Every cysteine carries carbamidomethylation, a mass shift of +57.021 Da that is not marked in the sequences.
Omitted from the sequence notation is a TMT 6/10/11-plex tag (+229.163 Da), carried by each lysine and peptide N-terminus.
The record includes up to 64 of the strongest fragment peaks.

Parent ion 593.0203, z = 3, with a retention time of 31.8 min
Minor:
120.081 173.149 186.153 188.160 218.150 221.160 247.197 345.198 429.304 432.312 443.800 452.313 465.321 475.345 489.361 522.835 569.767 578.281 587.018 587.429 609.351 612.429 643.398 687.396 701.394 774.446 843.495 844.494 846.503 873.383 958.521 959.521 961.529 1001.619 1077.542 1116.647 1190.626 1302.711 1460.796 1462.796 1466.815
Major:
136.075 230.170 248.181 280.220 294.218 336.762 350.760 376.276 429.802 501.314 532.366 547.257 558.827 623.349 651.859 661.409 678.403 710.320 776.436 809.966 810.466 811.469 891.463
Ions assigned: intact tag 230.170 | b1 2+ 294.218 | b2 2+ 350.760 | y1 376.276 | b3 2+ 443.800 | y2 475.345 | b4 2+ 501.314 | y3 532.366 | b5 2+ 558.827 | precursor-H2O 3+ 587.018 | b1 587.429 | b6 2+ 623.349 | y4-H2O 643.398 | b7 2+ 651.859 | y4 661.409 | b8 2+ 701.394 | y5 776.436 | y6 891.463 | b4 1001.619 | y7 1077.542 | b5 1116.647 | y8 1190.626 | b7 1302.711
Proposed peptide: KLWDDEGVK - 99%
PTMs: only the fixed ones
Calculated mass: 1776.0390 Da
Mass error: +0.0 ppm
Share of listed intensity explained: 51%
Backbone bonds with an ion: 8 of 8
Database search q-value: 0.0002
Protein: Guanine nucleotide-binding protein G(olf) subunit alpha (Gnal, P38406)
Organism: Rattus norvegicus
Order taken from the database: none

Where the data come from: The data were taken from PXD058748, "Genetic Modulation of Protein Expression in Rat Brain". Species of origin: Rattus norvegicus. Recorded for this sample: material: whole brain. Protease for the digest: trypsin. Instrument and fragmentation method: Orbitrap Fusion, HCD.